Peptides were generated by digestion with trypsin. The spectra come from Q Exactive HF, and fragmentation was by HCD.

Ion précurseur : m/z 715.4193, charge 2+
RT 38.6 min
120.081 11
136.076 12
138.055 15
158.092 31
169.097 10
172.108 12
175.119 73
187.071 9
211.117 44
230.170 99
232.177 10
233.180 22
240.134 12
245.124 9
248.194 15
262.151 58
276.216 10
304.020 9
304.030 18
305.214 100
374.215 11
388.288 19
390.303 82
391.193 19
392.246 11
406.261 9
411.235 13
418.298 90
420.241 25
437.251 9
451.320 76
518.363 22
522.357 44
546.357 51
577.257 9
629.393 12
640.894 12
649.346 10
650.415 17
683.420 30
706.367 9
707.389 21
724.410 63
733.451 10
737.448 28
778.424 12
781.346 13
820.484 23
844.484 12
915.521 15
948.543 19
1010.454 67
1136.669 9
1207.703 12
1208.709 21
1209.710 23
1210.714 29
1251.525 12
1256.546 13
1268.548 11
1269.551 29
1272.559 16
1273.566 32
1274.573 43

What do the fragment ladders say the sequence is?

Since the precursor at m/z 715.4193 has charge 2+, its neutral mass is 1428.824 Da.

From the C-terminus, the y series, with water plus one proton (19.018) as its origin:
y1 451.320: +432.302 = K(+304.21)
y2 522.357: +71.037 = A
y3 650.415: +128.058 = Q
y4 737.448: +87.033 = S
Delta (MH+ - last y): 692.38 = residues not identified by this step

b ions in order from the N-terminus, measured from a proton (1.007):
b1 418.298: +417.291 = L/I with the terminal +304.21
b2 546.357: +128.059 = Q

The complement of y 737.448 lies 147.03 from b 546.357: M(+15.99)

The matching peptide is [TMTpro]-IQM[Oxidation]SQAK[TMTpro]; 1428.826 Da is its calculated mass. The masses do not tell L from I, so that choice is not read from the ladders.

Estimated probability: 0.99
Annotated peaks:
mz,ion
305.214,cleaved tag
390.303,a1
418.298,b1
451.320,y1
518.363,a2
522.357,y2
546.357,b2
629.393,b3-CH4SO
650.415,y3
683.420,precursor-CH4SO++
737.448,y4
820.484,y5-CH4SO
844.484,b5-CH4SO
915.521,b6-CH4SO
948.543,y6-CH4SO